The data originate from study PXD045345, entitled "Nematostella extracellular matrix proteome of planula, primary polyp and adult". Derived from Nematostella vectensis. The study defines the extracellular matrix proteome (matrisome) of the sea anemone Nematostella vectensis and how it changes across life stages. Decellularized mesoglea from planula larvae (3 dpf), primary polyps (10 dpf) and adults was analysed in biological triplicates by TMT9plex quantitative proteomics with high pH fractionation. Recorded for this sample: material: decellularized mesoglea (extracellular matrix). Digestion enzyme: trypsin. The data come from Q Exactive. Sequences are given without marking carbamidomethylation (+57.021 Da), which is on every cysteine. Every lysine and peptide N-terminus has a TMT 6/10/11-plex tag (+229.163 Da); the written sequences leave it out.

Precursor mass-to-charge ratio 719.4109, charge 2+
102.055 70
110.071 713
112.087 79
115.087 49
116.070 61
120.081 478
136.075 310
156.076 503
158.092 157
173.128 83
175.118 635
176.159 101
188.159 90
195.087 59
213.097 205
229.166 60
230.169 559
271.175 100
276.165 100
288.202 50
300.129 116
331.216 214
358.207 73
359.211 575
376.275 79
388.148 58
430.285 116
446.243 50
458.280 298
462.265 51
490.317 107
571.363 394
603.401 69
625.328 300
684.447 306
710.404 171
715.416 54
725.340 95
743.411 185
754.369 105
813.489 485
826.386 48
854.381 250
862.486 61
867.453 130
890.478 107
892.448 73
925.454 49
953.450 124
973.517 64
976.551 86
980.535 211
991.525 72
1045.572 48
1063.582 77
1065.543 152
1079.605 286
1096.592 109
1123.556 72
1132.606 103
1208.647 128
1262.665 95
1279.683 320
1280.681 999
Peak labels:
175.118,y1 +R
288.202,y2 +L
462.265,y4 +SS
625.328,y5 +Y
754.369,y6 +E
867.453,y7 +I
980.535,y8 +L
1079.605,y9 +V
359.211,b1 +E
458.280,b2 +V
571.363,b3 +L
684.447,b4 +I
813.489,b5 +E
976.551,b6 +Y
1063.582,b7 +S
158.092,y1-NH3
271.175,y2-NH3
358.207,y3-NH3
1045.572,b7-H2O
1132.606,b8-H2O
331.216,a1
430.285,a2
710.404,parent-H2O^2+
102.055,E immonium
112.087,R-NH3 immonium
136.075,Y immonium
230.169,tag ion
Best candidate: EVLIEYSSLR
Confidence: confident
Other possibilities: n/a
Mods: only the fixed ones | Mass error: -0.4 ppm | Share of listed intensity explained: 50% | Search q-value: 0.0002 | Protein match: SH3 domain-containing protein (NEMVEDRAFT_v1g237996, A7RG30) | Position in protein: 588-597 | Organism: Nematostella vectensis